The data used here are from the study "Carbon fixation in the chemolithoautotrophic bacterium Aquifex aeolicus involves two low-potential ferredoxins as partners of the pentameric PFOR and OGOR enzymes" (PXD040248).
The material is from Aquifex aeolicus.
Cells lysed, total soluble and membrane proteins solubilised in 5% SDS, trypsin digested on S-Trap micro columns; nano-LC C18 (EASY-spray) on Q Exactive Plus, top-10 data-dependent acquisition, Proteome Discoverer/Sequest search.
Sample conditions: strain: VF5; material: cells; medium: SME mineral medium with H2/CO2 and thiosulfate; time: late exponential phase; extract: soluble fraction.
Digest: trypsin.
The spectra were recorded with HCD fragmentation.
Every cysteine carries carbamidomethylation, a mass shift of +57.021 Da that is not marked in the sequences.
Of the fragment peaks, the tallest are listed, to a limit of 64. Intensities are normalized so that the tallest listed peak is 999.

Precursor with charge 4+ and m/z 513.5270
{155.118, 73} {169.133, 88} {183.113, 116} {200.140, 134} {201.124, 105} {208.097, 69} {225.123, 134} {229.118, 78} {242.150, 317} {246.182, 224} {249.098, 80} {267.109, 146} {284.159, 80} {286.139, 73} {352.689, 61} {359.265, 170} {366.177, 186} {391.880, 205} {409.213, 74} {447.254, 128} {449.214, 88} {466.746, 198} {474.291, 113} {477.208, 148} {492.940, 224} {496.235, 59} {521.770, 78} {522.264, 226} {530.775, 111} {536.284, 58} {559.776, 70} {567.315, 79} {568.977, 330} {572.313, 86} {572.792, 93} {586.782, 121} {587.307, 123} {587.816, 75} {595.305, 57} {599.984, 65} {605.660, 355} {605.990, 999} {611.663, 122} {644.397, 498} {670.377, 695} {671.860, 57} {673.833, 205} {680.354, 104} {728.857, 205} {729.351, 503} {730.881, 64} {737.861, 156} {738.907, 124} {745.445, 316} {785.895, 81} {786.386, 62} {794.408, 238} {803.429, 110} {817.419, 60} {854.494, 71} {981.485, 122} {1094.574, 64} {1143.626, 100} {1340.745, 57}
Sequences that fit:
  IQVEHPVTEMVTNVDLVK	good, 90%
Elemental formula: C90H151N23O29S
Precursor mass error: +1.0 ppm
Backbone bonds with an ion: 5 of 17
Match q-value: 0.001
From protein: Biotin carboxylase (accC, A0A9D0YP97)
Position in protein: 301-318
Fragment ions: 246.182 y2 | 359.265 y3 | 474.291 y4 | 242.150 b2 | 352.689 b6^2 | 670.377 y6-NH3 | 225.123 b2-NH3 | 673.833 b12-H2O^2